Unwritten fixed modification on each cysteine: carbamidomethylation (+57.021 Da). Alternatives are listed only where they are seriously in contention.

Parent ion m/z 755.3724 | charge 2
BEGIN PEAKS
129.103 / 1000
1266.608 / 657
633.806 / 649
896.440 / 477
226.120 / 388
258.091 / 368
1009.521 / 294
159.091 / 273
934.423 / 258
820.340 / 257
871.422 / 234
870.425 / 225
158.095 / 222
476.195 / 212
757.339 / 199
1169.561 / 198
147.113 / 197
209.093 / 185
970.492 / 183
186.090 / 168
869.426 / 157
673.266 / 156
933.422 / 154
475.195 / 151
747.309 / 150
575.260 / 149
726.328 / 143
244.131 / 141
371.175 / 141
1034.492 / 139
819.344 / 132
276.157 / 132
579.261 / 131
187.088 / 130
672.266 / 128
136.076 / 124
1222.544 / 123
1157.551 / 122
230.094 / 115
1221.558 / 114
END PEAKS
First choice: DKPCIGLFSSEEK
Reliability: 0.99
Chemical formula: C65H104N16O23S | Intensity explained: 49% | Backbone bonds with an ion: 8 of 12 | Neutral mass: 1508.730 Da | Stretches of unproven order: D1-K2, G6-L7, S9-E11
Fragment annotation:
BEGIN PEAKS
129.103 / 1000 y1-H2O
1266.608 / 657 y11
633.806 / 649 y11^2
896.440 / 477 y8
226.120 / 388 b2-H2O
258.091 / 368 n/a
1009.521 / 294 y9
159.091 / 273 n/a
934.423 / 258 n/a
820.340 / 257 n/a
871.422 / 234 n/a
870.425 / 225 n/a
158.095 / 222 n/a
476.195 / 212 n/a
757.339 / 199 n/a
1169.561 / 198 y10
147.113 / 197 y1
209.093 / 185 n/a
970.492 / 183 n/a
186.090 / 168 n/a
869.426 / 157 n/a
673.266 / 156 n/a
933.422 / 154 n/a
475.195 / 151 n/a
747.309 / 150 n/a
575.260 / 149 n/a
726.328 / 143 y6
244.131 / 141 b2
371.175 / 141 int(PCI)
1034.492 / 139 n/a
819.344 / 132 n/a
276.157 / 132 y2
579.261 / 131 y5
187.088 / 130 n/a
672.266 / 128 n/a
136.076 / 124 n/a
1222.544 / 123 n/a
1157.551 / 122 n/a
230.094 / 115 n/a
1221.558 / 114 n/a
END PEAKS

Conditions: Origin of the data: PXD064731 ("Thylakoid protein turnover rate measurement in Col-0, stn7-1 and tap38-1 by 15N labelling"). Species sampled: Arabidopsis thaliana. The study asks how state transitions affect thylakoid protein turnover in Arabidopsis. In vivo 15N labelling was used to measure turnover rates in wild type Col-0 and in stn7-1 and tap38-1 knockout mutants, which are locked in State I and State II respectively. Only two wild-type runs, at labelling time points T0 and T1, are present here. Conditions of this sample: strain: Col-0; genotype: wild type; treatment: 15N metabolic labelling. Protease used: trypsin. Spectra were acquired by HCD fragmentation; the instrument was Orbitrap Exploris 240.